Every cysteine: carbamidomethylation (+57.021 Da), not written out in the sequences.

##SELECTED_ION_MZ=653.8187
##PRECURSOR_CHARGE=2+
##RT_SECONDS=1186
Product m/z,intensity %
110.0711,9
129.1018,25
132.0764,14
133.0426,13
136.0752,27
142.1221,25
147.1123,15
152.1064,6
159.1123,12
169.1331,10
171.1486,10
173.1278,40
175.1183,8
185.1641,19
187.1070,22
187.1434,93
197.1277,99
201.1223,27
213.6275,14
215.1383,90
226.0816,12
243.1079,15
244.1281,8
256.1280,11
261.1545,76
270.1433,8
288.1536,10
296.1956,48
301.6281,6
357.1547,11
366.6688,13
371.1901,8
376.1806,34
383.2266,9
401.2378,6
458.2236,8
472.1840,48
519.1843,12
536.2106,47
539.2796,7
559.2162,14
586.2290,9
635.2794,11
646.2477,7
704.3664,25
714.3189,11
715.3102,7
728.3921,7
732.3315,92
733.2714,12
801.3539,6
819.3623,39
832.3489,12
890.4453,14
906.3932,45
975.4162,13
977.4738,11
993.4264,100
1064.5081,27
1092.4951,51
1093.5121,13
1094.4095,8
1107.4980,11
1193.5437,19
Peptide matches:
#1 ITVSSSPVCN(deam)NK	95%
Modified residues: deamidation on N10
Elemental formula: C53H91N15O21S
Explained intensity: 76%
Bond coverage: 11 of 11
Protein: Kininogen 1 L homeolog precursor (kng1.L, Q5XKA7)
Precursor neutral mass: 1305.623 Da
Order not fixed by the main ion series: none
Peak assignments: 129.1018: y1-H2O; 133.0426: C(cam) immonium; 147.1123: y1; 159.1123: internal-VS-CO; 173.1278: internal-TV-CO; 187.1070: internal-VS; 187.1434: a2; 197.1277: b2-H2O; 201.1223: internal-TV; 215.1383: b2; 244.1281: y2-NH3; 261.1545: y2; 270.1433: internal-TVS-H2O; 288.1536: internal-TVS; 296.1956: b3-H2O; 357.1547: internal-PVC; 366.6688: y6++; 371.1901: internal-SSPV; 376.1806: y3; 383.2266: b4-H2O; 401.2378: b4; 472.1840: internal-PVCN(deam); 519.1843: y4-NH3; 536.2106: y4; 586.2290: internal-PVCN(deam)N; 635.2794: y5; 715.3102: y6-NH3; 732.3315: y6; 801.3539: y7-H2O; 819.3623: y7; 906.3932: y8; 975.4162: y9-H2O; 993.4264: y9; 1092.4951: y10; 1193.5437: y11

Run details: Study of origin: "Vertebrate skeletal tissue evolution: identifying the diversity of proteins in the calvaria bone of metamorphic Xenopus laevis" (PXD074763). The sample analysed here came from Xenopus laevis. Sample conditions: material: calvaria bone (frontoparietal); time: stage NF60 (metamorphic tadpole). The enzyme used for digestion was trypsin. Which instrument and fragmentation? Q Exactive HF-X and HCD.